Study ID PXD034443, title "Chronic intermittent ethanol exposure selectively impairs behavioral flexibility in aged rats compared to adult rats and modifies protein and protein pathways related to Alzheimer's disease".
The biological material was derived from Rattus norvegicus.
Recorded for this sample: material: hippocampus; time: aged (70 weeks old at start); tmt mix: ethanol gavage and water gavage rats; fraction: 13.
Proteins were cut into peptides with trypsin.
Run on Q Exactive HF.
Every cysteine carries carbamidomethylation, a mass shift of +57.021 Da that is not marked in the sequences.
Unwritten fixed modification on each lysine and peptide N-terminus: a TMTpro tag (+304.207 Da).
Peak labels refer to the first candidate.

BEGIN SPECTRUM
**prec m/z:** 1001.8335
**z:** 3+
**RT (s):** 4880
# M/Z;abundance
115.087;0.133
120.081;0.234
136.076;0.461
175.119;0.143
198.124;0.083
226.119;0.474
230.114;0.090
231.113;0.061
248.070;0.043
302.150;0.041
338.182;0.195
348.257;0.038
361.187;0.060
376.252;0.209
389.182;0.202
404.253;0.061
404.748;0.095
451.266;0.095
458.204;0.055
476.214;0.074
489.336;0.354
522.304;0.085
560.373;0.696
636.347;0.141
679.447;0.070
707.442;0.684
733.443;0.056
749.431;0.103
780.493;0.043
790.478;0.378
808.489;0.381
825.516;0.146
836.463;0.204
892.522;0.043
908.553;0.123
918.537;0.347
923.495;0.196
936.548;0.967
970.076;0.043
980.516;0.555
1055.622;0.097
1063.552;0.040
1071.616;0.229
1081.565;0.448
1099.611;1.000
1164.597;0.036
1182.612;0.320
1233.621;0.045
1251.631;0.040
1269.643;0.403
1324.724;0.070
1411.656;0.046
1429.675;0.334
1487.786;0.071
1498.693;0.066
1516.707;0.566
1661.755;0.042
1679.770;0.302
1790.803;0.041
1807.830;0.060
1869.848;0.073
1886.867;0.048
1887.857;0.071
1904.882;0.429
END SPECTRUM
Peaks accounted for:
m/z 175.119: y(1)
m/z 338.182: y(2)
m/z 451.266: y(3)
m/z 522.304: y(4)
m/z 636.347: y(5)
m/z 749.431: y(6)
m/z 836.463: y(7)
m/z 923.495: y(8)
m/z 980.516: y(9)
m/z 1081.565: y(10)
m/z 1182.612: y(11)
m/z 1269.643: y(12)
m/z 1429.675: y(13)
m/z 1516.707: y(14)
m/z 1679.770: y(15)
m/z 1807.830: y(16)
m/z 1904.882: y(17)
m/z 376.252: b(1)
m/z 489.336: b(2)
m/z 560.373: b(3)
m/z 707.442: b(4)
m/z 808.489: b(5)
m/z 936.548: b(6)
m/z 1099.611: b(7)
m/z 1324.724: b(9)
m/z 1487.786: b(10)
m/z 1063.552: y(10)-H2O
m/z 1164.597: y(11)-H2O
m/z 1251.631: y(12)-H2O
m/z 1411.656: y(13)-H2O
m/z 1498.693: y(14)-H2O
m/z 1661.755: y(15)-H2O
m/z 1790.803: y(16)-NH3
m/z 1886.867: y(17)-H2O
m/z 1887.857: y(17)-NH3
m/z 790.478: b(5)-H2O
m/z 918.537: b(6)-H2O
m/z 348.257: a(1)
m/z 679.447: a(4)
m/z 780.493: a(5)
m/z 908.553: a(6)
m/z 1071.616: a(7)
m/z 198.124: int. PQ-CO
m/z 226.119: int. PQ
m/z 230.114: int. TQ
m/z 248.070: int. SC
m/z 389.182: int. QYP
m/z 476.214: int. PQYS
m/z 120.081: imm. F
m/z 136.076: imm. Y
Match: AIAFTQYPQYSCSTTGSSLNAIYR
Reliability: almost certain
Elemental formula: C127[13C]7H204N32[15N]2O42S; Theoretical neutral mass: 3002.4769 Da; Explained intensity: 92%; Observed mass: 3002.479 Da; Residues whose order the peaks leave open: none